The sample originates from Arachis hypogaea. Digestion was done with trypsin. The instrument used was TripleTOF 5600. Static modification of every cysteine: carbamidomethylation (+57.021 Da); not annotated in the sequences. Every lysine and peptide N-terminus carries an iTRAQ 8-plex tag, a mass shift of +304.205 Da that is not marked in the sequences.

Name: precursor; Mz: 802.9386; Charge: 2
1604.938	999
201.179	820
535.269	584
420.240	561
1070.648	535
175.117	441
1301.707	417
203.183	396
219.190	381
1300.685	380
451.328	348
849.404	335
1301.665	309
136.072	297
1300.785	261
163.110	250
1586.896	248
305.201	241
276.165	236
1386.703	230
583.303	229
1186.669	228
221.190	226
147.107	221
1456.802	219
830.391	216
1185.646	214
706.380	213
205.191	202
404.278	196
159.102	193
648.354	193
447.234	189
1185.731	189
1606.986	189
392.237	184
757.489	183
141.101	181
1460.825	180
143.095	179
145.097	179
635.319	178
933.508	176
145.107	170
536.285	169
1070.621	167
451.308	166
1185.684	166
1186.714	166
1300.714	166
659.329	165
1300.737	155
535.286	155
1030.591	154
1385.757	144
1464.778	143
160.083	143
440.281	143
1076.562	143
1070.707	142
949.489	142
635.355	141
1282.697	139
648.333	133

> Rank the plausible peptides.
* DDLSNVQLQIR (high, 99%)

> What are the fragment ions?
175.117 is y1, 392.237 is a1, 420.240 is b1, 535.269 is b2, 648.354 is b3, 1070.621 is y9, 1076.562 is b7, 1185.646 is y10, 1300.685 is b9-17

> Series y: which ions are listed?
y1, y9 and y10.

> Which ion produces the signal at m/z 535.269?
That peak, m/z 535.269, is b2: the first 2 residues (DD), charge 1+.

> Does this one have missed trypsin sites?
Zero.